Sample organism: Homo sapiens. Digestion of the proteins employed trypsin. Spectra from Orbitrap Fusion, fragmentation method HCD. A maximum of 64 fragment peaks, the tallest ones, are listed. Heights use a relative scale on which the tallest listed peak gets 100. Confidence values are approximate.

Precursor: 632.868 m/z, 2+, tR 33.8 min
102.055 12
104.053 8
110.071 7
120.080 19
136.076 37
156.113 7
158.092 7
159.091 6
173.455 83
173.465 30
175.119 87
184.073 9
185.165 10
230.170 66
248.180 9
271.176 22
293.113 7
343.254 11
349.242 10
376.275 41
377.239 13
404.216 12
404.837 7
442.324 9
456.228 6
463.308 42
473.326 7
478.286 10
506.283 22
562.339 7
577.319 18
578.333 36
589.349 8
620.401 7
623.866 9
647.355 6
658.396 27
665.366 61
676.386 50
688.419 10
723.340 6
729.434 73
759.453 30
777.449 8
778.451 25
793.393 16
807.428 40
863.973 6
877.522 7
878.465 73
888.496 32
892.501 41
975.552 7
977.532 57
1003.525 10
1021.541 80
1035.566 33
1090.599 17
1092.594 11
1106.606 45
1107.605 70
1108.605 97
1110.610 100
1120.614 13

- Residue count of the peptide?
  9 residues long.

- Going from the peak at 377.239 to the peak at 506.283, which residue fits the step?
  The match is glutamate (E): gap 129.044, residue mass 129.043.

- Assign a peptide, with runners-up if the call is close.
  [TMT6plex]-FEAVMAVLR
Confidence in the match: 99%

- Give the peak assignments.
  175.12 y1, 878.47 b6, 230.17 cleaved tag, 977.53 b7, 676.39 b4, 807.43 b5, 888.50 y8, 759.45 y7, 271.18 y2-NH3, 506.28 b2, 120.08 Imm-F, 577.32 b3, 377.24 b1, 102.06 Imm-E, 478.29 a2, 349.24 a1, 688.42 y6, 623.87 precursor-H2O++, 104.05 Imm-M, 589.35 y5, 158.09 y1-NH3
Likely interfering peptide: [TMT6plex]-LVSEAYEVLSDSK[TMT6plex], 3+, precursor 633.36. Ions: 376.28 y1, 442.32 b2, 463.31 y2, 578.33 y3, 658.40 b4, 665.37 y4, 729.43 b5, 778.45 y5, 877.52 y6, 892.50 b6, 1021.54 b7, 1120.61 b8